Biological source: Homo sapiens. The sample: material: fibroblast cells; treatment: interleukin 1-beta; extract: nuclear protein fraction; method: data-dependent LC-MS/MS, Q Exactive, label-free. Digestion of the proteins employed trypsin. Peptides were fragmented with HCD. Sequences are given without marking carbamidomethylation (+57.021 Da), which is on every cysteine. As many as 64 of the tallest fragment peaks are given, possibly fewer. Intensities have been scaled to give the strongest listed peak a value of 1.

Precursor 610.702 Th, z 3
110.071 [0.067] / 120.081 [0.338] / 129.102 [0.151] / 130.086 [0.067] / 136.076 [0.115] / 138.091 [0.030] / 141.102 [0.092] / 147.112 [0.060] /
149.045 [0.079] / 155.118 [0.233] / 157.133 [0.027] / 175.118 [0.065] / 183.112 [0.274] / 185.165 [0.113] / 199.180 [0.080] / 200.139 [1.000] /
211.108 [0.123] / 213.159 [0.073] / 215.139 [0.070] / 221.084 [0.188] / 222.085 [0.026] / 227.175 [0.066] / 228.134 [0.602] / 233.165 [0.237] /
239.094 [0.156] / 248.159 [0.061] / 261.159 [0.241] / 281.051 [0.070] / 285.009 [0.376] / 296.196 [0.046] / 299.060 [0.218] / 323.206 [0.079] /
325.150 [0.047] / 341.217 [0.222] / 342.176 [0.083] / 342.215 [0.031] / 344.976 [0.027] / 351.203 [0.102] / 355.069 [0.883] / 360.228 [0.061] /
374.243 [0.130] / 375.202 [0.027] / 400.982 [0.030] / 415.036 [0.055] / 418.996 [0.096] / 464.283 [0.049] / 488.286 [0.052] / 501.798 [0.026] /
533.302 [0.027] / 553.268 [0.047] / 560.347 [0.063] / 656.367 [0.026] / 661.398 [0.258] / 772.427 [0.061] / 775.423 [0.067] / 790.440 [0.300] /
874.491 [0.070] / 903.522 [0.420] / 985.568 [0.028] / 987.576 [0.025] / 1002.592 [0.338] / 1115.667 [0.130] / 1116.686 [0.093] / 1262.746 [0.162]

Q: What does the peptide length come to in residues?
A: 16 residues in total.

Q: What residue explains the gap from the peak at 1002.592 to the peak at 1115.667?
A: For a gap of 113.075, the match is leucine or isoleucine (L/I), with residue mass 113.084.

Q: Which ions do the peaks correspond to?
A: 147.112 -> y1 +K, 248.159 -> y2 +T, 560.347 -> y5 +GRV, 661.398 -> y6 +T, 790.440 -> y7 +E, 903.522 -> y8 +L, 1002.592 -> y9 +V, 501.798 -> y9++, 1115.667 -> y10 +I, 1262.746 -> y11 +F, 228.134 -> b2 +NL, 342.176 -> b3 +N, 129.102 -> y1-H2O, 130.086 -> y1-NH3, 772.427 -> y7-H2O, 985.568 -> y9-NH3, 211.108 -> b2-NH3, 325.150 -> b3-NH3, 200.139 -> a2, 185.165 -> internal IV-CO, 199.180 -> internal LI-CO, 213.159 -> internal IV, 227.175 -> internal LI, 233.165 -> internal IF-CO, 261.159 -> internal IF, 341.217 -> internal LNL, 360.228 -> internal FIV, 374.243 -> internal LIF, 488.286 -> internal NLIF, 120.081 -> immonium F

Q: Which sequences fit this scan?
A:
1. NLNLIFIVLETGRVTK [0.99]